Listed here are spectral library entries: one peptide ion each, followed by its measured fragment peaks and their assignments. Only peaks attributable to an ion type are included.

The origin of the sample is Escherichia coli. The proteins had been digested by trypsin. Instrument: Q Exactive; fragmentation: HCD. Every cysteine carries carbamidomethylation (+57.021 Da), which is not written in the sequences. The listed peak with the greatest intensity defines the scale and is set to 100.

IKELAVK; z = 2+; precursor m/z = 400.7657
72.081 15 Imm-V
84.045 2 Imm-E-18
84.081 38 Imm-K-17
86.097 81 Imm-L/I
101.108 2 Imm-K
129.102 100 y1-18
130.086 17 y1-17
147.113 20 y1
225.159 2 b2-17
242.187 2 b2
246.181 9 y2
296.160 4 int. ELA-18
314.171 11 int. ELA
317.218 6 y3
335.710 7 y6-17^2+
344.223 8 y6^2+
371.227 2 b3
413.238 2 int. ELAV
430.303 6 y4
442.265 4 int. KELA
541.334 6 y5-18
555.348 2 b5
559.343 13 y5
687.438 10 y6
Certainty: 99%

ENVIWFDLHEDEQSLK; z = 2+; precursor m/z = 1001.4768
147.113 12 y1
159.092 15 Imm-W
186.123 5 int. NV-28
214.118 5 int. NV
216.097 5 a2
226.082 40 b2-18
242.186 5 y2-18
244.092 100 b2
260.196 4 y2
300.169 7 int. IW
315.166 9 a3
325.150 32 b3-18
343.161 82 b3
347.230 11 y3
382.136 5 int. HED
438.236 6 b4-18
449.183 6 int. WFD
456.247 11 b4
475.286 5 y4
604.326 13 y5
624.315 5 b5-18
642.319 7 b5
680.824 6 y11^2+
719.358 12 y6
765.348 4 y12-17^2+
773.862 8 y12^2+
830.401 6 y13^2+
848.397 18 y7
985.458 25 y8
1098.543 20 y9
1213.565 19 y10
1360.640 32 y11
1546.716 36 y12
1659.791 9 y13
Certainty: 99%

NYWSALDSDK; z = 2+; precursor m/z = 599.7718
84.081 41 Imm-K-17
86.097 91 Imm-L/I
87.056 13 a1
88.039 20 Imm-D
129.102 42 y1-18
130.086 26 y1-17
136.075 97 Imm-Y
147.113 35 y1
157.133 10 int. AL-28
159.077 6 int. SA
159.091 56 Imm-W
185.128 7 int. AL
201.123 16 int. LD-28
229.118 12 int. LD
250.118 100 a2
262.140 15 y2
278.112 12 b2
327.142 7 int. WSA-18
345.154 6 int. WSA
349.172 30 y3
464.196 30 b3
577.283 11 y5
648.317 15 y6
735.350 42 b6
921.426 24 y8
Certainty: 99%

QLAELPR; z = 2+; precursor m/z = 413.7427
70.065 89 Imm-P
84.045 24 Imm-E-18
86.097 100 Imm-L/I
101.071 15 a1
102.055 15 Imm-E
112.087 11 Imm-R-17
158.092 23 y1-17
175.119 100 y1
214.155 16 a2
224.139 10 b2-18
255.145 24 y2-17
272.173 32 y2
385.255 22 y3
404.736 15 parent-18^2+
514.301 11 y4
585.335 27 y5
Certainty: 98%

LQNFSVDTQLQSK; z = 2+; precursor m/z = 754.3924
120.081 51 Imm-F
129.102 91 y1-18
130.086 16 y1-17
147.113 29 y1
187.107 8 int. SV
214.155 12 a2
225.124 39 b2-17
230.113 14 int. TQ
234.124 26 int. NF-28
234.145 29 y2
242.149 100 b2
243.110 17 int. QN
262.119 19 int. NF
327.131 10 int. DTQ-18
339.166 12 b3-17
343.197 8 int. TQL
344.195 20 y3-18
345.138 13 int. DTQ
345.177 18 y3-17
356.193 32 b3
362.203 19 y3
390.174 8 int. QNF
475.289 29 y4
603.342 10 y5
704.395 23 y6
819.418 31 y7
918.485 16 y8
1005.520 36 y9
1152.599 13 y10
1249.617 9 y11-17
1266.632 20 y11
Certainty: 99%